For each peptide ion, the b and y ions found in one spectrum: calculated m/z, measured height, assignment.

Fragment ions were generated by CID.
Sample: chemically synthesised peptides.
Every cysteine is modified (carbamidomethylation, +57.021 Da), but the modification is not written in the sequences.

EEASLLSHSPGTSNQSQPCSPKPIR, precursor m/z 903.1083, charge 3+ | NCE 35
305.705 <0.010> = y5++
330.130 <0.020> = b3+
349.221 <0.030> = y6++
385.256 <0.080> = y3+
417.162 <0.030> = b4+
429.237 <0.030> = y7++
477.763 <0.140> = y8++
513.351 <0.050> = y4+
526.256 <0.030> = b10++
530.246 <0.040> = b5+
541.792 <0.030> = y9++
585.308 <0.110> = y10++
610.404 <0.130> = y5+
643.330 <0.070> = b6+
649.338 <0.040> = y11++
697.436 <0.160> = y6+
705.828 <0.030> = b14++
706.359 <0.050> = y12++
730.362 <0.020> = b7+
749.875 <0.050> = y13++
769.858 <0.140> = b15++
800.399 <0.110> = y14++
813.374 <0.090> = b16++
828.910 <0.140> = y15++
857.466 <0.100> = y7+
867.421 <0.220> = b8+
877.436 <0.570> = y16++
920.952 <0.170> = y17++
925.929 <0.020> = b18++
954.453 <1.000> = b9+
989.482 <0.310> = y18++
1032.998 <0.520> = y19++
1049.461 <0.030> = b20++
1051.505 <0.020> = b10+
1082.578 <0.100> = y9+
1089.540 <0.220> = y20++
1097.987 <0.040> = b21++
1108.527 <0.020> = b11+
1146.082 <0.070> = y21++
1162.035 <0.020> = b22++
1169.609 <0.140> = y10+
1189.598 <0.100> = y22++
1209.575 <0.040> = b12+
1210.561 <0.020> = b23++
1225.116 <0.100> = y23++
1289.638 <0.020> = y24++
1296.607 <0.020> = b13+
1297.668 <0.030> = y11+
1410.650 <0.020> = b14+
1411.711 <0.040> = y12+
1538.708 <0.030> = b15+
1625.740 <0.020> = b16+
1753.865 <0.070> = y16+

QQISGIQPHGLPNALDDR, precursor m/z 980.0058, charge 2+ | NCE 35
290.146 <0.083> = y2+
405.173 <0.042> = y3+
751.889 <0.042> = y14++
755.405 <0.083> = b7+
795.405 <0.125> = y15++
800.390 <0.667> = y7+
852.457 <0.125> = b8+
913.474 <0.125> = y8+
915.977 <0.042> = y17++
970.495 <0.500> = y9+
1107.554 <0.042> = y10+
1159.622 <0.208> = b11+
1204.607 <1.000> = y11+
1332.666 <0.167> = y12+
1502.771 <0.042> = y14+
1589.803 <0.042> = y15+
1669.866 <0.083> = b16+

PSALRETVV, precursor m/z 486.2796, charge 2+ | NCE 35
185.092 <0.080> = b2+
217.155 <0.070> = y2+
256.129 <0.050> = b3+
263.161 <0.040> = b5++
318.202 <0.010> = y3+
327.682 <0.060> = b6++
369.213 <0.330> = b4+
378.206 <0.480> = b7++
427.740 <1.000> = b8++
447.245 <0.010> = y4+
525.314 <0.090> = b5+
603.346 <0.100> = y5+
654.357 <0.060> = b6+
716.430 <0.100> = y6+
755.405 <0.270> = b7+
787.467 <0.290> = y7+
854.473 <0.260> = b8+
874.499 <0.210> = y8+

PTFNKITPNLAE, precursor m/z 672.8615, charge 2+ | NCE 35
199.108 <0.020> = b2+
219.098 <0.030> = y2+
332.182 <0.030> = y3+
346.176 <0.020> = b3+
351.203 <0.020> = b6++
443.256 <0.020> = y8++
446.225 <0.020> = y4+
450.253 <0.010> = b8++
460.219 <0.060> = b4+
500.277 <0.010> = y9++
507.274 <0.100> = b9++
543.277 <1.000> = y5+
563.816 <0.380> = b10++
573.811 <0.040> = y10++
588.314 <0.180> = b5+
599.335 <0.600> = b11++
624.335 <0.080> = y11++
644.325 <0.340> = y6+
701.398 <0.350> = b6+
757.409 <0.060> = y7+
802.446 <0.910> = b7+
885.504 <0.080> = y8+
899.499 <0.030> = b8+
999.547 <0.110> = y9+
1013.541 <0.090> = b9+
1126.625 <0.130> = b10+
1146.615 <0.190> = y10+
1197.663 <0.030> = b11+
1247.663 <0.030> = y11+

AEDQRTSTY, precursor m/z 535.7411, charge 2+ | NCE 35
182.081 <0.460> = y1+
201.087 <0.410> = b2+
283.129 <0.430> = y2+
300.640 <0.020> = b5++
314.158 <0.020> = y5++
316.114 <0.160> = b3+
351.164 <0.040> = b6++
370.161 <0.100> = y3+
378.188 <0.030> = y6++
394.680 <0.030> = b7++
435.701 <0.340> = y7++
444.173 <0.090> = b4+
445.204 <0.860> = b8++
471.209 <0.230> = y4+
500.223 <0.120> = y8++
600.274 <0.260> = b5+
627.310 <0.270> = y5+
701.321 <0.290> = b6+
755.368 <0.290> = y6+
788.353 <0.650> = b7+
870.395 <1.000> = y7+
889.401 <0.850> = b8+

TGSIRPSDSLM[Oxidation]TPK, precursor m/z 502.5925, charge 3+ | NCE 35
159.076 <0.100> = b2+
246.108 <0.050> = b3+
303.170 <0.033> = y5++
345.213 <0.033> = y3+
346.686 <0.083> = y6++
404.199 <0.117> = y7++
407.706 <0.050> = b8++
451.222 <0.050> = b9++
492.249 <0.183> = y4+
515.294 <0.033> = b5+
574.292 <0.300> = y10++
581.282 <0.017> = b11++
605.333 <0.067> = y5+
630.834 <0.533> = y11++
674.350 <1.000> = y12++
692.365 <0.083> = y6+
702.861 <0.567> = y13++
807.392 <0.050> = y7+
991.477 <0.017> = y9+